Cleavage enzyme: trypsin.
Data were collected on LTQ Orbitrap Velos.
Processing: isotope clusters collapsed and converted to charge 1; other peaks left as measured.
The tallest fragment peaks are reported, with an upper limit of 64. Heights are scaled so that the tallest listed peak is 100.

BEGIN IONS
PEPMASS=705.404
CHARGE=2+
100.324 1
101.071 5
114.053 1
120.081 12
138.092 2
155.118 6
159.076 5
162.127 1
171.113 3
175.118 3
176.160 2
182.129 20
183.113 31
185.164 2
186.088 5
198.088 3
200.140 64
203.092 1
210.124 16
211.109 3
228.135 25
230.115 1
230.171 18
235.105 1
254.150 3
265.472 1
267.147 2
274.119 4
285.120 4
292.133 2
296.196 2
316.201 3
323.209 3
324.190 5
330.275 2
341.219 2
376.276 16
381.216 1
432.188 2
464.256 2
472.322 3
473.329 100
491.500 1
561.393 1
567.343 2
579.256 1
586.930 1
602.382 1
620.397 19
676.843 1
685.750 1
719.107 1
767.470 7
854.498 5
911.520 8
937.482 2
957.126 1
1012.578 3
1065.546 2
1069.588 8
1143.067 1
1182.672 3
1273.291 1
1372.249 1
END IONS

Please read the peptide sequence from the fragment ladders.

At charge 2+, a precursor m/z of 705.404 gives a neutral mass of 1408.793 Da.

Reading from the C-terminal end, the y series starts at water plus a proton (19.018):
y1 376.276: +357.258 = K(+229.16)
y2 473.329: +97.053 = P
y3 620.397: +147.068 = F
y4 767.470: +147.073 = F
y5 854.498: +87.028 = S
y6 911.520: +57.022 = G
y8 1069.588: +158.068 = a gap that could be A + S, or G + T
y9 1182.672: +113.084 = L/I
Taking the last y ion from MH+ leaves 227.13 = a gap that could be A + R, or L/I + N, or Q + V

b series, N-terminal residue first, counted from a proton (1.007):
b2 228.135: +227.128 = a gap that could be A + R, or L/I + N, or Q + V
b3 341.219: +113.084 = L/I
b? 937.482: +596.263 = an open gap
From the last b ion to the whole peptide (MH+ - H2O): 454.31 = a gap that could be K(+229.16) + P

From these steps alone: <gap 227.128>L<gap 158.068>GSFFPK(+229.16). L stands for leucine or isoleucine, which have the same mass.

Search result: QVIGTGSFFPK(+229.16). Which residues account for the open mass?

QV weighs 227.127, for the gap of 227.128.
GT weighs 158.069, for the gap of 158.068.
The peptide's calculated mass is 1408.792 Da.

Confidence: high, 99%
Peaks accounted for: [(473.33, "y2"), (200.14, "a2"), (228.14, "b2"), (620.40, "y3"), (230.17, "cleaved tag"), (376.28, "y1"), (210.12, "b2-H2O"), (120.08, "immonium F"), (1069.59, "y8"), (911.52, "y6"), (767.47, "y4"), (324.19, "b3-NH3"), (101.07, "a1"), (854.50, "y5"), (159.08, "internal GT"), (211.11, "b2-NH3"), (1182.67, "y9"), (323.21, "b3-H2O"), (171.11, "internal IG"), (937.48, "b9"), (341.22, "b3"), (381.22, "b4-NH3")]